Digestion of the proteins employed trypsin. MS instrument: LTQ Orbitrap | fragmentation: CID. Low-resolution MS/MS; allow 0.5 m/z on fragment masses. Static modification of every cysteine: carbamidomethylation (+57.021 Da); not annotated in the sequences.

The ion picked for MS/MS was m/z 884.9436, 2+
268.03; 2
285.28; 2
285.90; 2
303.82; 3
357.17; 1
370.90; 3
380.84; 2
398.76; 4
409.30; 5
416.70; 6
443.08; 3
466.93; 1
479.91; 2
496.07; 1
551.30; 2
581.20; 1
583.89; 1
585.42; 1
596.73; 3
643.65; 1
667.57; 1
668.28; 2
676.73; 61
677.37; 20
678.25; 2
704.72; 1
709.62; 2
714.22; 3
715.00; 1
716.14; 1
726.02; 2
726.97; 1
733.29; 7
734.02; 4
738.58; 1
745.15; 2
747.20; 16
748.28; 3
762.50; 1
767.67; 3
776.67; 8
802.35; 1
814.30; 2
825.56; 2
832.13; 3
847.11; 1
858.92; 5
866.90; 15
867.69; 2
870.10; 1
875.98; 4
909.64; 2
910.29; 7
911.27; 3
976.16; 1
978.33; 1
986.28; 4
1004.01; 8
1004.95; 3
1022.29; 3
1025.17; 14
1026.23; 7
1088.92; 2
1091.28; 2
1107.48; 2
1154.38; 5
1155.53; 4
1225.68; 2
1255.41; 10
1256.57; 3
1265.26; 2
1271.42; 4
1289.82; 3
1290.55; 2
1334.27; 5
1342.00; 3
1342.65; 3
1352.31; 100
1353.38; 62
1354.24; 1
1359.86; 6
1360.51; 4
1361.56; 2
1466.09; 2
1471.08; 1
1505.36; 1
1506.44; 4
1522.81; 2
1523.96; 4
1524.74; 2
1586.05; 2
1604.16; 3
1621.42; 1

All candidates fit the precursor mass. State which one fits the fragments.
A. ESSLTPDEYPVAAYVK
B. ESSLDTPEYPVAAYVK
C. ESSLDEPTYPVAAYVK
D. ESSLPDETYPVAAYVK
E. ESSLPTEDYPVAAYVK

E, i.e. ESSLPTEDYPVAAYVK. Count of matched b and y ions: 17 for A, 16 for B, 16 for C, 17 for D and 19 for E.

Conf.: high
Fragment ions:
551.30 y5
747.20 y7
910.29 y8
1025.17 y9
1154.38 y10
1255.41 y11
1352.31 y12
676.73 y12++
733.29 y13++
776.67 y14++
303.82 b3
1022.29 b9
1360.51 b13
726.02 b7-H2O
1271.42 b12-H2O
875.98 p-H2O++
726.97 b7-H2O 13C
748.28 y7 13C
911.27 y8 13C
1026.23 y9 13C
1155.53 y10 13C
1256.57 y11 13C
1353.38 y12 13C
1361.56 b13 13C